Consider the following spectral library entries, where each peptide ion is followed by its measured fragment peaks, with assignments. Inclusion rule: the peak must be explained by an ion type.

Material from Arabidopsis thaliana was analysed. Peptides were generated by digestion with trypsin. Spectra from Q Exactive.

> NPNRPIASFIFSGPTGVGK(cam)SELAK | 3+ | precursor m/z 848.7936
416.725 7 b8-H2O++
425.731 10 b8++
490.262 17 b9-H2O++
499.270 23 b9++
523.797 4 y10++
547.313 9 y5
555.812 15 b10++
563.319 3 y11-H2O++
572.320 30 y11++
591.830 4 y12-H2O++
600.834 25 y12++
629.345 5 b11++
635.343 3 y13-H2O++
644.351 19 y13++
692.385 6 b6
717.886 15 y14++
732.426 4 y6
763.421 8 b7
789.452 41 y7
832.446 13 b8-H2O
842.791 7 precursor-H2O+++
888.518 11 y8
945.541 33 y9
969.529 18 a9
980.505 7 b9-NH3
997.525 100 b9
1046.584 22 y10
1082.614 31 a10
1093.585 4 b10-NH3
1107.575 7 b21++
1110.610 81 b10
1125.626 6 y11-H2O
1143.641 71 y11
1200.661 68 y12
1229.677 23 a11
1257.680 44 b11
1269.675 11 y13-H2O
1287.694 92 y13
1316.714 19 a12
1326.698 8 b12-H2O
1344.713 44 b12
1373.743 15 a13
1401.733 83 b13
1416.754 8 y14-H2O
1434.767 61 y14
ID confidence: fairly high, 85%